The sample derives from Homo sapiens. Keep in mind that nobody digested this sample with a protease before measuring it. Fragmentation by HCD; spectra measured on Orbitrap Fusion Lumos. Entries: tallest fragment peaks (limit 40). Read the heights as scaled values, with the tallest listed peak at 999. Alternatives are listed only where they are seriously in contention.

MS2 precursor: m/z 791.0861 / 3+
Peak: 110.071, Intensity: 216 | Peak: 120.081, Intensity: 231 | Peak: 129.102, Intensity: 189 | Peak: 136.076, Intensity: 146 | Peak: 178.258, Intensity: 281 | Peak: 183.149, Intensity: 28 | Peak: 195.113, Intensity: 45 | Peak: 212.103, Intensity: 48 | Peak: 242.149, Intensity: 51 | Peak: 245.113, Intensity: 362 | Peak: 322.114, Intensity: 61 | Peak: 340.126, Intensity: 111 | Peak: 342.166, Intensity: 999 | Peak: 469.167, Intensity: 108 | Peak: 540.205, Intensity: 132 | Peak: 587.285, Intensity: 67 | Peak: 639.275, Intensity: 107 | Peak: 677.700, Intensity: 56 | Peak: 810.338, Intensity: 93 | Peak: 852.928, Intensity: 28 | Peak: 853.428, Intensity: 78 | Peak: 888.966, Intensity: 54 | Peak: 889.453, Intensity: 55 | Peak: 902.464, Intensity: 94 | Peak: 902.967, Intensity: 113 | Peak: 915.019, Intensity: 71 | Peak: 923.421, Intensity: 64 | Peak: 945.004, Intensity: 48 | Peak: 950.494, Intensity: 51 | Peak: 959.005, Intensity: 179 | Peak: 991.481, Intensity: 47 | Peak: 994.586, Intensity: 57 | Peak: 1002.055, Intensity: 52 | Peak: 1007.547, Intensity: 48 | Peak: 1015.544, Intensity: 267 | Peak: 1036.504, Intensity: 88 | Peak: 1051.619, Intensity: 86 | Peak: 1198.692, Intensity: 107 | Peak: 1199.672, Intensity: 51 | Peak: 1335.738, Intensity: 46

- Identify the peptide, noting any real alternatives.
  SDHEAVNGILHFIDRVLLPPE
Reliability: confident

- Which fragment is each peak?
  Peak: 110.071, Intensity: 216 [Imm-H] | Peak: 120.081, Intensity: 231 [Imm-F] | Peak: 129.102, Intensity: 189 [?] | Peak: 136.076, Intensity: 146 [?] | Peak: 178.258, Intensity: 281 [?] | Peak: 183.149, Intensity: 28 [?] | Peak: 195.113, Intensity: 45 [int(PP)] | Peak: 212.103, Intensity: 48 [?] | Peak: 242.149, Intensity: 51 [?] | Peak: 245.113, Intensity: 362 [y2] | Peak: 322.114, Intensity: 61 [b3-H2O] | Peak: 340.126, Intensity: 111 [b3] | Peak: 342.166, Intensity: 999 [y3] | Peak: 469.167, Intensity: 108 [b4] | Peak: 540.205, Intensity: 132 [b5] | Peak: 587.285, Intensity: 67 [b11 2+] | Peak: 639.275, Intensity: 107 [b6] | Peak: 677.700, Intensity: 56 [?] | Peak: 810.338, Intensity: 93 [b8] | Peak: 852.928, Intensity: 28 [b15 2+] | Peak: 853.428, Intensity: 78 [?] | Peak: 888.966, Intensity: 54 [?] | Peak: 889.453, Intensity: 55 [?] | Peak: 902.464, Intensity: 94 [b16 2+] | Peak: 902.967, Intensity: 113 [b16 2+ isotope] | Peak: 915.019, Intensity: 71 [?] | Peak: 923.421, Intensity: 64 [b9] | Peak: 945.004, Intensity: 48 [?] | Peak: 950.494, Intensity: 51 [b17-NH3 2+] | Peak: 959.005, Intensity: 179 [b17 2+] | Peak: 991.481, Intensity: 47 [?] | Peak: 994.586, Intensity: 57 [?] | Peak: 1002.055, Intensity: 52 [?] | Peak: 1007.547, Intensity: 48 [?] | Peak: 1015.544, Intensity: 267 [b18 2+] | Peak: 1036.504, Intensity: 88 [b10] | Peak: 1051.619, Intensity: 86 [y9] | Peak: 1198.692, Intensity: 107 [y10] | Peak: 1199.672, Intensity: 51 [?] | Peak: 1335.738, Intensity: 46 [y11]